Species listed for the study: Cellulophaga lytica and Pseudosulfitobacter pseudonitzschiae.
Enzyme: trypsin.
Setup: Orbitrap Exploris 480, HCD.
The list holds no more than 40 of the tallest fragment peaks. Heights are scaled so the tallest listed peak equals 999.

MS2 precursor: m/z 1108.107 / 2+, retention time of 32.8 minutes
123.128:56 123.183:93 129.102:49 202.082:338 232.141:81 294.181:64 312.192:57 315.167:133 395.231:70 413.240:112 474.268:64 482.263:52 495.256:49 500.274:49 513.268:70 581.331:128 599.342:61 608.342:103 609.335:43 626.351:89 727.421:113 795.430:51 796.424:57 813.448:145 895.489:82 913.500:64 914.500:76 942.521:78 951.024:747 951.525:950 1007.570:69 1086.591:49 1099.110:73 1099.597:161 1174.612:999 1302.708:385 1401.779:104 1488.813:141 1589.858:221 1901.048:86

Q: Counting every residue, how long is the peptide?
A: Peptide length = 20 residues.

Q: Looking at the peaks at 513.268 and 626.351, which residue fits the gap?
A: Gap of 113.083 observed, consistent with residue mass 113.084 for leucine or isoleucine (L/I).

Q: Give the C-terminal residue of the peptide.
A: Arginine, symbol R.

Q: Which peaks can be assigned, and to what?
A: y2 232.141, y4 474.268, y7 813.448, y8 914.500, y10 1174.612, y11 1302.708, y12 1401.779, y13 1488.813, y14 1589.858, y14²⁺ 795.430, y17 1901.048, y17²⁺ 951.024, y18²⁺ 1007.570, b2 202.082, b3 315.167, b5 513.268, b6 626.351, b9 913.500, b5-H2O 495.256, b6-H2O 608.342, b8-H2O 796.424, b9-H2O 895.489, precursor-NH3²⁺ 1099.597, internal IPT-H2O 294.181, internal IPT 312.192, internal PTIT 413.240, internal PTITS 500.274, internal PTITSV 599.342, y17²⁺+i 951.525

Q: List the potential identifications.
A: SNIPTITSVKPYTPLELEGR (prob. 99%)